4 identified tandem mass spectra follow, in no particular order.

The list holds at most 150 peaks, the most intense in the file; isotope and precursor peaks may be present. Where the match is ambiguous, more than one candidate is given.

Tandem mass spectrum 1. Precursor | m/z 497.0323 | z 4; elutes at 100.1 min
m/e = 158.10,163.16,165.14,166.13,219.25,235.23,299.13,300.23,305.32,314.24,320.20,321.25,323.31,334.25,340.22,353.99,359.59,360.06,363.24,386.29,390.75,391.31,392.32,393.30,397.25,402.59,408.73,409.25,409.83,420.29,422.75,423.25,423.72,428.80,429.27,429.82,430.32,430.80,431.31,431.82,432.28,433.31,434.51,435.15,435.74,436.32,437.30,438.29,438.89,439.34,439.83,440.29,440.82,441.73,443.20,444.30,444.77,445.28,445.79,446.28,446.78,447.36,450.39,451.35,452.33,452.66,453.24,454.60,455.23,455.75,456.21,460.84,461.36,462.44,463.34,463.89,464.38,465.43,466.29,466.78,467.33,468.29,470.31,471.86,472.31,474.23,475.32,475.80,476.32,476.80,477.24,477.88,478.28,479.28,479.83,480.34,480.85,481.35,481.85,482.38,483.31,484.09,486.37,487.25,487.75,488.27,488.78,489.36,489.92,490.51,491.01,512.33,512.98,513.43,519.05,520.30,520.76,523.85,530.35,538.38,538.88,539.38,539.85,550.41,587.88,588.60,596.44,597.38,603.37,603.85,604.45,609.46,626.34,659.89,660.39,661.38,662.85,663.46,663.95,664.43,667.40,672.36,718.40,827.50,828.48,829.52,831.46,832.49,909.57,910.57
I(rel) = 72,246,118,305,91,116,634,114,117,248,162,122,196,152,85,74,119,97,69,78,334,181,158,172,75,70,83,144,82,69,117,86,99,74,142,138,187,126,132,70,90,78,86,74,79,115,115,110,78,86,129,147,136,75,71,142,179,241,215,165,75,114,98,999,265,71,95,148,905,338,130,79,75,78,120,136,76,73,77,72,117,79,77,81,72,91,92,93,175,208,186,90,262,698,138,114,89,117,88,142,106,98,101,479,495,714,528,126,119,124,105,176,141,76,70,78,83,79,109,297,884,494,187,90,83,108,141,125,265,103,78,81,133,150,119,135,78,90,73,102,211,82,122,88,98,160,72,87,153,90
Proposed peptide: (+304.21)-SGFALEPSVENVK(+304.21)
Posterior probability: 99%
Modified residues: an iTRAQ 8-plex tag on the N-terminus and an iTRAQ 8-plex tag on K13 | Chemical formula: C75[13C]14H145N21[15N]2O27 | Monoisotopic mass: 1984.1091 Da | Intensity explained: 18% | Bonds covered: 6 of 12 | Protein match: Protein phosphatase 1B (Ppm1b, P35815) | Position in protein: 91-103
Fragment matches: 451.35 y1, 452.33 y1 iso1, 455.23 b6(2+), 538.88 y7(2+), 550.41 y2, 603.37 y8(2+), 659.89 y9(2+), 661.38 b10(2+), 664.43 y3, 667.40 b4, 718.40 b11(2+), 909.57 b6, 910.57 b6 iso1

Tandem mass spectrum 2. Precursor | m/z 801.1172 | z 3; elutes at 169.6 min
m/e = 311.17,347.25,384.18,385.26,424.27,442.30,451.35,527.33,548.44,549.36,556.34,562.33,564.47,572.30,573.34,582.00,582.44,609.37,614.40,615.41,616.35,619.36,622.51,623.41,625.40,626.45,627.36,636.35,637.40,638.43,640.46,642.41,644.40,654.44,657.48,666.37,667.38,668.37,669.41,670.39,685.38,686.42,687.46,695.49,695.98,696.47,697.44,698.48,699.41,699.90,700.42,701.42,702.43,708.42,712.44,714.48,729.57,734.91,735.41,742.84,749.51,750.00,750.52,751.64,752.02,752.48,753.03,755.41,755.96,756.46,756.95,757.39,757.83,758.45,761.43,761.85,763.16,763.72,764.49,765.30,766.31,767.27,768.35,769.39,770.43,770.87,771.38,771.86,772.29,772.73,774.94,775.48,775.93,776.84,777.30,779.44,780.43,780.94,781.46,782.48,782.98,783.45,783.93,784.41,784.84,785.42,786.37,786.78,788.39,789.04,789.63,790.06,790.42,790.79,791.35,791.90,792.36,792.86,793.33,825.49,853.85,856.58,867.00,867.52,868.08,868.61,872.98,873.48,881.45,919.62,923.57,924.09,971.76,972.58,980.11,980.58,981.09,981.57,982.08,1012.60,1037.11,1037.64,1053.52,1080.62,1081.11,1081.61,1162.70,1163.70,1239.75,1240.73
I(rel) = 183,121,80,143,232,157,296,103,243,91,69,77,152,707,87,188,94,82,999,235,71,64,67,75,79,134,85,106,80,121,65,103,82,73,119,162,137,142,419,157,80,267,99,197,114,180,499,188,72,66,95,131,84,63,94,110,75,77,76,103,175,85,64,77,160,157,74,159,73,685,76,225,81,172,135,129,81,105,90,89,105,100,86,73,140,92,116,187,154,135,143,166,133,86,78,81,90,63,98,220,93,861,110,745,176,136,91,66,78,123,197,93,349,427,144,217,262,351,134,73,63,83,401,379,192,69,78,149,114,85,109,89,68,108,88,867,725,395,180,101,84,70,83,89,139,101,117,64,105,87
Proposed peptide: (+42.01)-AQSINITELNLPQLEMLK(+304.21)
Posterior probability: 99%
Modified residues: acetylation on the N-terminus and an iTRAQ 8-plex tag on K18 | Chemical formula: C99[13C]7H181N26[15N]O33S | Monoisotopic mass: 2400.3241 Da | Intensity explained: 19% | Bonds covered: 13 of 17
Fragment matches: 311.17 b3-18, 424.27 b4-18, 442.30 b4, 451.35 y1, 556.34 b5, 564.47 y2, 669.41 b6, 670.39 b6 iso1, 695.49 y3 or y9(2+), 752.02 y10(2+), 770.43 b7, 789.63 b14(2+), 853.85 b15(2+), 867.00 y12(2+), 881.45 b8-18, 919.62 b16(2+) or y5-18, 923.57 y13(2+), 980.58 y14(2+), 1012.60 b9, 1037.11 y15(2+), 1080.62 y16(2+), 1162.70 y7, 1163.70 y7 iso1, 1239.75 b11, 1240.73 b11 iso1

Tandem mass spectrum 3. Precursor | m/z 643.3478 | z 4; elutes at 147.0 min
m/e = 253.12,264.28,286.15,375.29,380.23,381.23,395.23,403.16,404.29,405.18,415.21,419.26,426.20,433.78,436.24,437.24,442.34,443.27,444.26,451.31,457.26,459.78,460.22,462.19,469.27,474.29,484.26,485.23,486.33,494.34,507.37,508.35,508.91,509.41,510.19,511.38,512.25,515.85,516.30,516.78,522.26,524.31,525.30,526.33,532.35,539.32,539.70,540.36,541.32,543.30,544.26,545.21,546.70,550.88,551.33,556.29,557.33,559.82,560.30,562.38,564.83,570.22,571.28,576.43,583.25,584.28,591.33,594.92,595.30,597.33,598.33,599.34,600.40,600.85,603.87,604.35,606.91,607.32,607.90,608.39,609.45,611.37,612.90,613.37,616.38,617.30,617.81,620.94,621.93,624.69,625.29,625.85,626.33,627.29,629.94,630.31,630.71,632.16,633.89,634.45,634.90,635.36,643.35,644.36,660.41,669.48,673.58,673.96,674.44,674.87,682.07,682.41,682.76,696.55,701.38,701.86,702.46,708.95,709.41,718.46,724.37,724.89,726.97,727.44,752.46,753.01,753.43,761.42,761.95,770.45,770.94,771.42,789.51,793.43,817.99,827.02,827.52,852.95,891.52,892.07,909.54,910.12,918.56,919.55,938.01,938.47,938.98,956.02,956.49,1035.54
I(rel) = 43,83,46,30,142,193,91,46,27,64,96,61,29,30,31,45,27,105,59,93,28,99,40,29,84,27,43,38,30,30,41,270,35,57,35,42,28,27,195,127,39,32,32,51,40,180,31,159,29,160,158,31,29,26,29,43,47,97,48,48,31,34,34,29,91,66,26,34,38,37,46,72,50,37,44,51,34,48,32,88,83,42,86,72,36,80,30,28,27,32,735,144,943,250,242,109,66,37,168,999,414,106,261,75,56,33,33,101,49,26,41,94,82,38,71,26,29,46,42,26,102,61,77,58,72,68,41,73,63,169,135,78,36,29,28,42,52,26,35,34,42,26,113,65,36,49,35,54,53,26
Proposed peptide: (+304.21)-NLQEEISDLTEQLGSTGK(+304.21)
Posterior probability: 90%
Modified residues: an iTRAQ 8-plex tag on the N-terminus and an iTRAQ 8-plex tag on K18 | Chemical formula: C95[13C]14H184N28[15N]2O40 | Monoisotopic mass: 2569.3696 Da | Intensity explained: 9% | Bonds covered: 8 of 17
Fragment matches: 419.26 b1, 451.31 y1, 508.35 y2, 532.35 b2, 612.90 y9(2+), 673.96 b9(2+), 724.37 b10(2+), 770.45 y12(2+), 918.56 b5, 919.55 b5 iso1

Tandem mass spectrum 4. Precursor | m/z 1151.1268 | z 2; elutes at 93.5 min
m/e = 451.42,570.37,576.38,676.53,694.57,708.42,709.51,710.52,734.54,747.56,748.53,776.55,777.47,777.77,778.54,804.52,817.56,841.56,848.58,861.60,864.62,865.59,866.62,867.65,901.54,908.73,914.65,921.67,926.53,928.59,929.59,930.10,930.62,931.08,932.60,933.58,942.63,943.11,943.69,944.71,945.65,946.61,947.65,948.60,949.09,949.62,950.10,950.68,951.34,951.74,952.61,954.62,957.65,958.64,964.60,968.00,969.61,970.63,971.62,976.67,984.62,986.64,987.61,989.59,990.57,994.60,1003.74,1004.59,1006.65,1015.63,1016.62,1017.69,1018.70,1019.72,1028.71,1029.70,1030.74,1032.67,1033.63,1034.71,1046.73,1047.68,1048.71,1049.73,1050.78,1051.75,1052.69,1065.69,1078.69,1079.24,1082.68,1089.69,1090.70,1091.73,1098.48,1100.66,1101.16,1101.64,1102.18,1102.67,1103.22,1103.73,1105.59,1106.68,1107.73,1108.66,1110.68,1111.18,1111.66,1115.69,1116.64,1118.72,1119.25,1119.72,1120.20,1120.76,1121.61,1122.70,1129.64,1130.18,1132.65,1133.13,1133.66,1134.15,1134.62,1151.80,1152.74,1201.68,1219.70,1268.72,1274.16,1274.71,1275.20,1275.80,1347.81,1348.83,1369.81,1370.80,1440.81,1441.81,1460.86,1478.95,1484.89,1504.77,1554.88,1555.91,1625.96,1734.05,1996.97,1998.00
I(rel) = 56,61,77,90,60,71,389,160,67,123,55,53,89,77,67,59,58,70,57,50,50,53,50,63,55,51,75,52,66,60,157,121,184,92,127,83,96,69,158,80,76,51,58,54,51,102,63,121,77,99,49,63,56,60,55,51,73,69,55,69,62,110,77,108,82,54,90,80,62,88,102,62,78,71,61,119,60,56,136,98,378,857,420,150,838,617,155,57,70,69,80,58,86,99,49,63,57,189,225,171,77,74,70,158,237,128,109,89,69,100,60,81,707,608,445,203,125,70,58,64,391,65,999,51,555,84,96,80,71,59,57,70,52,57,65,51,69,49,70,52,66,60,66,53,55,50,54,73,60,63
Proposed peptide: (+304.21)-LEEAGGATSVQIEM(+15.99)NK(+304.21)
Posterior probability: 90%
Modified residues: an iTRAQ 8-plex tag on the N-terminus, oxidation on M14 and an iTRAQ 8-plex tag on K16 | Chemical formula: C83[13C]14H165N25[15N]2O34S | Monoisotopic mass: 2300.2143 Da | Intensity explained: 12% | Bonds covered: 11 of 15
Fragment matches: 451.42 y1, 676.53 b3, 747.56 b4, 748.53 b4 iso1, 776.55 a5, 804.52 b5, 841.56 y4, 861.60 b6, 914.65 b7-18, 932.60 b7, 933.58 b7 iso1, 942.63 y15(2+), 954.62 y5, 1015.63 b8-18, 1033.63 b8, 1034.71 b8 iso1, 1065.69 y6-17, 1082.68 y6, 1201.68 b10-18, 1219.70 b10, 1268.72 y8, 1347.81 b11, 1348.83 b11 iso1, 1369.81 y9, 1370.80 y9 iso1, 1440.81 y10, 1441.81 y10 iso1, 1460.86 b12, 1554.88 y12, 1555.91 y12 iso1, 1625.96 y13

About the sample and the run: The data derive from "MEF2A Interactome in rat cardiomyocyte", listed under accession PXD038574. Taxon: Rattus norvegicus. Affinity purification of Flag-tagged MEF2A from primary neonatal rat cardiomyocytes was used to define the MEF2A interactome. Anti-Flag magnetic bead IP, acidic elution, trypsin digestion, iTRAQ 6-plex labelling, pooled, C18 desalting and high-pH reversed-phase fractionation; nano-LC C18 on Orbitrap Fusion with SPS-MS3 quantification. The sample: strain: Sprague Dawley; material: primary neonatal cardiomyocytes; treatment: anti-Flag immunoprecipitation; medium: DMEM/F12 with 10% fetal bovine serum; mixed conditions: 3 Flag-MEF2A transfected and 3 non-transfected control IPs. Proteins were subjected to digestion with trypsin. Precursors were fragmented using CID; instrument: Orbitrap Fusion. Fragments were measured at unit resolution, so match them within 0.5 m/z.